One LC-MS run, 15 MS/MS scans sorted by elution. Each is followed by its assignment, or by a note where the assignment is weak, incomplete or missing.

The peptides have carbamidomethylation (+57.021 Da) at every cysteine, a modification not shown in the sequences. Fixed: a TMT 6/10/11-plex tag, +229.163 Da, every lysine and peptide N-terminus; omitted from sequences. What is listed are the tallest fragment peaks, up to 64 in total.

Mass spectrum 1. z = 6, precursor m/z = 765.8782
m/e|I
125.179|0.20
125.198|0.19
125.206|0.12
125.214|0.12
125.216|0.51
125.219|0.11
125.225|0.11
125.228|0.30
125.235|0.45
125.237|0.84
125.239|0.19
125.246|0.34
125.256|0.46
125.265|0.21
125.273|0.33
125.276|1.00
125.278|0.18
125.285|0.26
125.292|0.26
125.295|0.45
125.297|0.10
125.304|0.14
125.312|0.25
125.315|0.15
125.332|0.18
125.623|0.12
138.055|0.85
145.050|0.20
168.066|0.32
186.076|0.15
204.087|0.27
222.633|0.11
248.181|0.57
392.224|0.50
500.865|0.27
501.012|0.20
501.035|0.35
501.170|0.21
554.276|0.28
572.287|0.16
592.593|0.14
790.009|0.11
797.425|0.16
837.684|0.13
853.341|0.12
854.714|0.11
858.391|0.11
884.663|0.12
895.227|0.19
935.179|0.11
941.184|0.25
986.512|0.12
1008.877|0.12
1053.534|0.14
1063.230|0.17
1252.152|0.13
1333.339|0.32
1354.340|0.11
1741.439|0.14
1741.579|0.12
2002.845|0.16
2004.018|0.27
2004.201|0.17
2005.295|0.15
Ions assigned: no assignments
Potential peptides: unidentified

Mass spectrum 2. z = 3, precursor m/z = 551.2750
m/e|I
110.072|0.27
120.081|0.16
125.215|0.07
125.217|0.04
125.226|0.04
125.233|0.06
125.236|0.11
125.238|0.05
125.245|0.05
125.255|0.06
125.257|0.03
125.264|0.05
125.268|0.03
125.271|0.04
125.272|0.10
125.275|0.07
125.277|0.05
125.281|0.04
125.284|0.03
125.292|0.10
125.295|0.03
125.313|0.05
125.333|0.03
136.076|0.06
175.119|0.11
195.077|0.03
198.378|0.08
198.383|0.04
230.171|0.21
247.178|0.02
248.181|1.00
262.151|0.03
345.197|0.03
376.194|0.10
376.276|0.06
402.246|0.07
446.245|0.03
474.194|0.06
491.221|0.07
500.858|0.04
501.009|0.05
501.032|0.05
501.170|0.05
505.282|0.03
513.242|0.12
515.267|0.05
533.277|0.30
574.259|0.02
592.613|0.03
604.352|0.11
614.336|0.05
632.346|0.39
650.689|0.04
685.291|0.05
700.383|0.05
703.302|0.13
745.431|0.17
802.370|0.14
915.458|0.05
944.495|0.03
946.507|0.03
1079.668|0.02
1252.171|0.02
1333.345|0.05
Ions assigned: no assignments
Potential peptides: not identified

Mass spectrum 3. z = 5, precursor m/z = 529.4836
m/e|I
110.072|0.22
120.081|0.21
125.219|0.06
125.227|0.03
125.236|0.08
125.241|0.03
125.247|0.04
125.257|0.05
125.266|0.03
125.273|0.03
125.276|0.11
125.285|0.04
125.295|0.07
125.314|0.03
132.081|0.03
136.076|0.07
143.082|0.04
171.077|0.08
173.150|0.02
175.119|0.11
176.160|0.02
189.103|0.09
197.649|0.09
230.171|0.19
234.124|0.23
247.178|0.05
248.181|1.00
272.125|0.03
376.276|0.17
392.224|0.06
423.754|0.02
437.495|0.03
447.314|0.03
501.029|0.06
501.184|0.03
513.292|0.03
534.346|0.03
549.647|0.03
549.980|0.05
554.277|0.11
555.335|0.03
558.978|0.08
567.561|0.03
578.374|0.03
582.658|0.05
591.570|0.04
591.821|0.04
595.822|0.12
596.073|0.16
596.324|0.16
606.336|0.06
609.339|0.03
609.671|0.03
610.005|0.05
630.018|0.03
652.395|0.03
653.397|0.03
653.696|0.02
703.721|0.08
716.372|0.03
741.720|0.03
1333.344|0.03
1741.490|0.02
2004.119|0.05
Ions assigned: no assignments
Potential peptides: unassigned

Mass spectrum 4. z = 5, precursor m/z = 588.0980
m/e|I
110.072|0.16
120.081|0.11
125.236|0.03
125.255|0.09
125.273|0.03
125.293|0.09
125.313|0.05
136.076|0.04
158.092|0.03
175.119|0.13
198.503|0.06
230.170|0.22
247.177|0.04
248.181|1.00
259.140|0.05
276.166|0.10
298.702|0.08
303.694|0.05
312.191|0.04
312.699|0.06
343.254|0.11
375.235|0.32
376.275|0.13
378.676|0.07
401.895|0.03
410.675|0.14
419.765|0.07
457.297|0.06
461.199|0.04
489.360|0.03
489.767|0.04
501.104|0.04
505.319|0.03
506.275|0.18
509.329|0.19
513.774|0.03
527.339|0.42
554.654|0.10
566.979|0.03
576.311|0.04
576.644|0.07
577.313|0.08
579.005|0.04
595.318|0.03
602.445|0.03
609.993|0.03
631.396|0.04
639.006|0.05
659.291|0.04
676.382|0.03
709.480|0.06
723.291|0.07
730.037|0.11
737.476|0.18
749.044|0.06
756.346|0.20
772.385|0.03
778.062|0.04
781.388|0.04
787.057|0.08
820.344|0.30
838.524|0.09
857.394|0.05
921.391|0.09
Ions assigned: no assignments
Potential peptides: none found

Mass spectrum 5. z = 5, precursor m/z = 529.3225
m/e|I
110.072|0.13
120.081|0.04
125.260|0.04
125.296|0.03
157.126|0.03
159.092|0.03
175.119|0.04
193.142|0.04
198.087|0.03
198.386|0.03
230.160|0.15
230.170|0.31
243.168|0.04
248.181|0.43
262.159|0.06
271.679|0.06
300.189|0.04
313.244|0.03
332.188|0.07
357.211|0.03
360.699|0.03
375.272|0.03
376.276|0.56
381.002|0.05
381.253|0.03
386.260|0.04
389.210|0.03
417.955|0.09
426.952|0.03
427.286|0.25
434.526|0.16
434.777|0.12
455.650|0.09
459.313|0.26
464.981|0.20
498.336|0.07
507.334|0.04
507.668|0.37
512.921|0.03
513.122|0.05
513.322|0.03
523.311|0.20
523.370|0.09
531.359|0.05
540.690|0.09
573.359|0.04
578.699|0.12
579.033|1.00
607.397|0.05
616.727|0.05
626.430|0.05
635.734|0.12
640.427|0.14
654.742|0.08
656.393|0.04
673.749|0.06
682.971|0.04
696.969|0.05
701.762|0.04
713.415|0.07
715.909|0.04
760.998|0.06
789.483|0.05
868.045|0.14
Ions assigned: y1 +K = 376.276; y2 +M[Oxidation] = 523.311; y2²⁺ = 262.159; b3²⁺ +KTK = 523.370; b5²⁺ +PH = 640.427; b5³⁺ = 427.286; b6²⁺ +I = 696.969; b6³⁺ = 464.981; b7²⁺ +Q = 760.998; b7³⁺ = 507.668; b8³⁺ +V = 540.690; b9²⁺ +D = 868.045; b9³⁺ = 579.033; b10³⁺ +I = 616.727; b11³⁺ +G = 635.734; b12³⁺ +G = 654.742; b13³⁺ +G = 673.749; y2-CH4SO = 459.313; y2-CH4SO²⁺ = 230.160; y4-H2O²⁺ = 332.188; y5-H2O²⁺ = 360.699; y6-H2O²⁺ = 389.210; H immonium = 110.072; whole tag = 230.170
Potential peptides:
1. KTKPHIQVDIGGGTM[Oxidation]K (90%)
Matched intensity: 65%; Taxon: Gadus morhua

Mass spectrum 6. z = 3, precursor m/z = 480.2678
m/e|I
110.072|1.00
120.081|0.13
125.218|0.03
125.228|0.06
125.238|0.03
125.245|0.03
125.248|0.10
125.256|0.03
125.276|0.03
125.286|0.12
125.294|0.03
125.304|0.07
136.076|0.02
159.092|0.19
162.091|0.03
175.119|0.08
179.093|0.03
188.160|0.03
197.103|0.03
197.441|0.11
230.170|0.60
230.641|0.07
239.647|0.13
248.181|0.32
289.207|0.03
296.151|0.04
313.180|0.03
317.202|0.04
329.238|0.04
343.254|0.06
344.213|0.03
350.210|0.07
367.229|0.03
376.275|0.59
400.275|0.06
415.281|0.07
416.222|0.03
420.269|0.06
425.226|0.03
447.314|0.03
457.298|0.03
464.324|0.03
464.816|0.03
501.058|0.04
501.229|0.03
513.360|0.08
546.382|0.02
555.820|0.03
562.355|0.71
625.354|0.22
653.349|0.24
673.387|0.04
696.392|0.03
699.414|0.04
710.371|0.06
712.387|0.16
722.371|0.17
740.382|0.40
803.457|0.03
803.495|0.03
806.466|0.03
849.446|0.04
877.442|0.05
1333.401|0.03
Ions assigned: no assignments
Potential peptides: not identified

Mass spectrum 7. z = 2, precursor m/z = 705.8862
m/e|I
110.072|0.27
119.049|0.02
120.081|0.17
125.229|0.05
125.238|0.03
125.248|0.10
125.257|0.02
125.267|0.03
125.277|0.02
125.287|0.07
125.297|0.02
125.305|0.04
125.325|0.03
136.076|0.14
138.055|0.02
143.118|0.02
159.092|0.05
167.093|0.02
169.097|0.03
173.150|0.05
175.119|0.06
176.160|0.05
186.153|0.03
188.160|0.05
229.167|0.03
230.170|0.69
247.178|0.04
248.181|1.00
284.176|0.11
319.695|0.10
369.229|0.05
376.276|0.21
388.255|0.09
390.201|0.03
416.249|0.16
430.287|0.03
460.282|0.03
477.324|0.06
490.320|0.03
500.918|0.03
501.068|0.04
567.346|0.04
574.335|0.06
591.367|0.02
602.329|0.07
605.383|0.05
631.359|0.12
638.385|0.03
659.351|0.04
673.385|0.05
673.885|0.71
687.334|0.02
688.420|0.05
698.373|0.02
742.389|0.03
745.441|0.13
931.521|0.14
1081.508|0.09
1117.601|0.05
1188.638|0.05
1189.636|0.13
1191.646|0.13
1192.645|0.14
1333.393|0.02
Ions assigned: y1 +K = 376.276; y2 +T = 477.324; y3 +Q = 605.383; b1 +W = 416.249; b2 +W = 602.329; b3 +G = 659.351; y4-CH4SO = 688.420; y5-CH4SO = 745.441; y6-CH4SO = 931.521; b4-CH4SO = 742.389; a1 = 388.255; a2 = 574.335; a3 = 631.359; parent-CH4SO²⁺ = 673.885; W immonium = 159.092; whole tag = 230.170
Potential peptides:
1. WWGM[Oxidation]QTK (85%)
Matched intensity: 42%

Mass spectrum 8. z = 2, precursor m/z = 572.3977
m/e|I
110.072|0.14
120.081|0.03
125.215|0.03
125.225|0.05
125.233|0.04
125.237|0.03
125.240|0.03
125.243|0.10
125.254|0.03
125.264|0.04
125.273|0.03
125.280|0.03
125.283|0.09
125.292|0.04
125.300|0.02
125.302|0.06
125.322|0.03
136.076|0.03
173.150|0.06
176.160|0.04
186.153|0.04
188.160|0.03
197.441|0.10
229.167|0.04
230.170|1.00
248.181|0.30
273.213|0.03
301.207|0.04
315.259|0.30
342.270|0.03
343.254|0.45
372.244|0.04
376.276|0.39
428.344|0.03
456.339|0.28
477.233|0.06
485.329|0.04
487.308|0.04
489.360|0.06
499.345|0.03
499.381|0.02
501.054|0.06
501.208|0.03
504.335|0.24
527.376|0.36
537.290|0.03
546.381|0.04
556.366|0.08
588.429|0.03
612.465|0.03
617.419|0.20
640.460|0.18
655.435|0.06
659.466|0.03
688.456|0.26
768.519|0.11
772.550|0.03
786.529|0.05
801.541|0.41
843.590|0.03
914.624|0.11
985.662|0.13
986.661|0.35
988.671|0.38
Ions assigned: y1 +K = 376.276; y2 +L = 489.360; y3 +V = 588.429; y4 +A = 659.466; y5 +L = 772.550; y6 +A = 843.590; b1 +A = 301.207; b2 +A = 372.244; b3 +L = 485.329; b4 +A = 556.366; b5 +V = 655.435; b6 +L = 768.519; a1 = 273.213; whole tag = 230.170
Potential peptides:
1. AALAVLK (80%)

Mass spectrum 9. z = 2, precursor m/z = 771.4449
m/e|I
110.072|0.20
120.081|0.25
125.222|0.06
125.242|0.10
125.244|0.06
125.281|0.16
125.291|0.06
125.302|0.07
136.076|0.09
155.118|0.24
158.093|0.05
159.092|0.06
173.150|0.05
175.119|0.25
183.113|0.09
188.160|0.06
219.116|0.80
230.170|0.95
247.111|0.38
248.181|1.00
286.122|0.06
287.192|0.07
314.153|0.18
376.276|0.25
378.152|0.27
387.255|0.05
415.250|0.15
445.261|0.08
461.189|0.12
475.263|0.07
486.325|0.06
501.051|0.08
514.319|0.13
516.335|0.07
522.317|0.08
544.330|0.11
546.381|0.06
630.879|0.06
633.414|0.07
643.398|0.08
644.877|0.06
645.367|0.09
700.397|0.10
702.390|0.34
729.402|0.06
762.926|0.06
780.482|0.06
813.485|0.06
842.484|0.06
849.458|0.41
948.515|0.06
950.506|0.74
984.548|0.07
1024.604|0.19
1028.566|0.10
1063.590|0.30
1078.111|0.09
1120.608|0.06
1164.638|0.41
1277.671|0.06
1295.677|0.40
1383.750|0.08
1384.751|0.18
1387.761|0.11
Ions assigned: y1 +R = 175.119; y7 = 729.402; y8 +I = 842.484; y9 +W = 1028.566; b1 +G = 287.192; b2 +Q = 415.250; b3 +V = 514.319; b4 +W = 700.397; b5 +I = 813.485; b7 +NG = 984.548; y1-NH3 = 158.093; a2 = 387.255; a3 = 486.325; parent-NH3²⁺ = 762.926; W immonium = 159.092; whole tag = 230.170
Potential peptides:
1. GQVWINGVNLGR (85%)
Matched intensity: 20%

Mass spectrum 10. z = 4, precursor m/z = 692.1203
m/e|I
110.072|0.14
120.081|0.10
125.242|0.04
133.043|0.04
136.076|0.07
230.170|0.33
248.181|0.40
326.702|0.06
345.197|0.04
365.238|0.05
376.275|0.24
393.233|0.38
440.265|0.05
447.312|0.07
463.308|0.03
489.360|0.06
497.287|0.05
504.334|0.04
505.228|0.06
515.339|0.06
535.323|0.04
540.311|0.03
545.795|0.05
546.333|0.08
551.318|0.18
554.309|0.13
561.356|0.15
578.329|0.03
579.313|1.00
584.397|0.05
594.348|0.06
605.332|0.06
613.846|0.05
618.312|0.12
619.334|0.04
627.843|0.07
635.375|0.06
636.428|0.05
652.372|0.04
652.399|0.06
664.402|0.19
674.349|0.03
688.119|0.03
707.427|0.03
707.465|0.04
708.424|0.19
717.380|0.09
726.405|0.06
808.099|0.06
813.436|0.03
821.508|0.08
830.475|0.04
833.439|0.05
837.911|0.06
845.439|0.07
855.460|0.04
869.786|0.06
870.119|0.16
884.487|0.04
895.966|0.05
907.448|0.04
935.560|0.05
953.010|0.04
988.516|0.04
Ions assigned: y1 +K = 376.275; y2 +L = 489.360; y3 +F = 636.428; y4 +A = 707.465; y6 +PM = 935.560; y7²⁺ +R = 546.333; y9²⁺ +PD = 652.372; b1 +D = 345.197; b2 +C = 505.228; b3 +I = 618.312; b4 +V = 717.380; b5 +Q = 845.439; b12²⁺ = 837.911; y13-NH3²⁺ = 895.966; b13-NH3²⁺ = 907.448; F immonium = 120.081; C(cam) immonium = 133.043; whole tag = 230.170
Potential peptides:
1. DCIVQLCTSRPDRPMAFLK (99%)
Matched intensity: 25%
Probable co-eluting peptide: AITHLNNNFLFGQK (3+), giving y2 = 504.334; b3 = 515.339; y3 = 561.356; b4 = 652.399; y4 = 708.424; y5 = 821.508

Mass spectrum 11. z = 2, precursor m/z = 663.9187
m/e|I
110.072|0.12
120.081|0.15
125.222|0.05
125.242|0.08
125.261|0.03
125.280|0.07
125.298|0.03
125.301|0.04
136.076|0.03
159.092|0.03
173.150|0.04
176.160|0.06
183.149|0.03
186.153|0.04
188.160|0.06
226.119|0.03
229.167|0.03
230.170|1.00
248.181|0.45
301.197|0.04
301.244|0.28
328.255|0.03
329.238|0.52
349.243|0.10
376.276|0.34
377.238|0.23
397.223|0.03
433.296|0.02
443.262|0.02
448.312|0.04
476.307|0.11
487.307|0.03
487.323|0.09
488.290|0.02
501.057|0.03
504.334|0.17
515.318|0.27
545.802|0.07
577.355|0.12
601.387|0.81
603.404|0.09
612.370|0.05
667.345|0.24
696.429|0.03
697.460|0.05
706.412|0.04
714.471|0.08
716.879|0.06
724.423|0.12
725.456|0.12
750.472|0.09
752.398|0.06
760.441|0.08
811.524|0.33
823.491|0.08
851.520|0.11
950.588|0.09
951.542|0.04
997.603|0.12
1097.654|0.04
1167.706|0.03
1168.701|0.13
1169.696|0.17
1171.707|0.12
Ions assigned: y1 +K = 376.276; y2 +Q = 504.334; y3 +V = 603.404; y4 +F = 750.472; y5 +T = 851.520; y6 +V = 950.588; b1 +F = 377.238; b2 +V = 476.307; b3 +T = 577.355; b4 +F = 724.423; b5 +V = 823.491; b6 +Q = 951.542; y2-NH3 = 487.307; b4-H2O = 706.412; a1 = 349.243; a2 = 448.312; a4 = 696.429; F immonium = 120.081; whole tag = 230.170
Potential peptides:
1. FVTFVQK (90%)
Matched intensity: 37%

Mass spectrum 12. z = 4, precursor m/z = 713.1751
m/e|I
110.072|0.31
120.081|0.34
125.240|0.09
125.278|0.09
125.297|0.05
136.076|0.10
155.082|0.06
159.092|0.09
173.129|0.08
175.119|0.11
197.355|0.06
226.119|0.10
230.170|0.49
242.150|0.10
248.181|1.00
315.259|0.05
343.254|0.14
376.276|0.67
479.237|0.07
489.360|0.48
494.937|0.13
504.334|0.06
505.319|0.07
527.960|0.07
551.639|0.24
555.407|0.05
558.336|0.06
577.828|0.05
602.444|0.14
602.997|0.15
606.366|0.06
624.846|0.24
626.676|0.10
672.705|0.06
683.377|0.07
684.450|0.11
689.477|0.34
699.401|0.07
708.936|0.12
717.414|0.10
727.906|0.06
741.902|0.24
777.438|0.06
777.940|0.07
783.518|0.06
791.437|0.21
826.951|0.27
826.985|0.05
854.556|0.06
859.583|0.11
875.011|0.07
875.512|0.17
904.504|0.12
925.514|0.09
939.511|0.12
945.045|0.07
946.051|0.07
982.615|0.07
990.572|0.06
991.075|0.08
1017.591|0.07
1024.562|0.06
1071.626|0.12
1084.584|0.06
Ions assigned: y1 +K = 376.276; y2 +I = 489.360; y3 +L = 602.444; y4 +S = 689.477; y6 +GI = 859.583; y12²⁺ = 684.450; b1 +L = 343.254; b6²⁺ = 624.846; b8²⁺ +PH = 741.902; b8³⁺ = 494.937; b9²⁺ +V = 791.437; b9³⁺ = 527.960; b10²⁺ +A = 826.951; b10³⁺ = 551.639; b12³⁺ +PG = 602.997; b13²⁺ +A = 939.511; b13³⁺ = 626.676; b15²⁺ +IG = 1024.562; b15³⁺ = 683.377; a1 = 315.259; internal PG = 155.082; internal APG = 226.119; internal GAI = 242.150; H immonium = 110.072; whole tag = 230.170
Potential peptides:
1. LCEQMKPHVAPGAIGISLIK (98%)
Matched intensity: 54%

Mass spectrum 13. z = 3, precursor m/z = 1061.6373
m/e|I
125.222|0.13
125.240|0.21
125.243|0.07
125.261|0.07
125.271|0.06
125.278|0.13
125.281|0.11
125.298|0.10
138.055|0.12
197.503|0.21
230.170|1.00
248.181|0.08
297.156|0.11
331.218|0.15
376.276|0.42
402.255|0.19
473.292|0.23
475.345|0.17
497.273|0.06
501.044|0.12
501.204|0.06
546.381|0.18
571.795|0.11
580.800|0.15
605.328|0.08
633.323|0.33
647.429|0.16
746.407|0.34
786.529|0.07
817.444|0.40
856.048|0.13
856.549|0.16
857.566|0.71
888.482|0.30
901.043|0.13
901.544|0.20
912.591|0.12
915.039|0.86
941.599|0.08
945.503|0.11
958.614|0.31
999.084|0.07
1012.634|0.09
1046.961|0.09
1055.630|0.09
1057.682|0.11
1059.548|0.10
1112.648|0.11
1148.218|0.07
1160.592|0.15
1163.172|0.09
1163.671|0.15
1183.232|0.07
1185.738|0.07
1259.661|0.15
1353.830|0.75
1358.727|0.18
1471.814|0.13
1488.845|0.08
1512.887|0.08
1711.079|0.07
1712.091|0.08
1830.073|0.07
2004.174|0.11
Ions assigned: no assignments
Potential peptides: no peptide assigned

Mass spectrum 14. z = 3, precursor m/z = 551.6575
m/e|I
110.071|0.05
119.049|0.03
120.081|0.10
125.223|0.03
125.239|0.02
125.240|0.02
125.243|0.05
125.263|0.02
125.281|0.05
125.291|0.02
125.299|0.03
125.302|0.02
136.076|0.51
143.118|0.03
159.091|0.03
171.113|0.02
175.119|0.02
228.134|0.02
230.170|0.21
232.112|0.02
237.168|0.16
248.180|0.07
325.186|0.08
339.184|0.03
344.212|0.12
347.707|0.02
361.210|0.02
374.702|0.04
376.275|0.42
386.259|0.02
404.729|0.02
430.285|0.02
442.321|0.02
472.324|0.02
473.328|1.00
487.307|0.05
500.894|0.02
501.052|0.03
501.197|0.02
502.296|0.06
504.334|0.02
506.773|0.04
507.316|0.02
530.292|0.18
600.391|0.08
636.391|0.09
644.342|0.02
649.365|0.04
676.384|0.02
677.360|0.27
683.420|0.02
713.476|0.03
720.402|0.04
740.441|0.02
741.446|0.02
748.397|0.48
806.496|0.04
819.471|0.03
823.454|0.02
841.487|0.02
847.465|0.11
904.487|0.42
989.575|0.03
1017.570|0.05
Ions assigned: no assignments
Potential peptides: unidentified

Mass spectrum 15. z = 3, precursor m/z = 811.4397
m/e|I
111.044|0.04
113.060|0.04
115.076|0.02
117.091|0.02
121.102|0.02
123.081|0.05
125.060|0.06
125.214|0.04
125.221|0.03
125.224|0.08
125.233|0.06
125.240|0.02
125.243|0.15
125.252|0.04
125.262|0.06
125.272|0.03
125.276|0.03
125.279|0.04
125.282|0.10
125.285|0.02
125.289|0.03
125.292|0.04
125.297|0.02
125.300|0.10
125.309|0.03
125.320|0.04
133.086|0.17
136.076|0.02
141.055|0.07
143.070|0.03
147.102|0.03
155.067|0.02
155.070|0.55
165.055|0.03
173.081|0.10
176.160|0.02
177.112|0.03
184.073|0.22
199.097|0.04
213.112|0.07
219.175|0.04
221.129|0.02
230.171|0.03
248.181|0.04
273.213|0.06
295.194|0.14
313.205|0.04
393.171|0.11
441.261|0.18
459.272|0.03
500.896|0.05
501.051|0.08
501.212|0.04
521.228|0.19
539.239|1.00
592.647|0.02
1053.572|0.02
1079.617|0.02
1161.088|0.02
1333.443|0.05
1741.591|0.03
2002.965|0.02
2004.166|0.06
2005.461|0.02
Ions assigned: no assignments
Potential peptides: none found

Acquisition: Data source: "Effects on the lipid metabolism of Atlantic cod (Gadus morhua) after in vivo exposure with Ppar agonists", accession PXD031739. The sample is from Gadus morhua. Sample conditions: material: liver. enzyme=trypsin. Fragmentation by HCD; spectra measured on Q Exactive.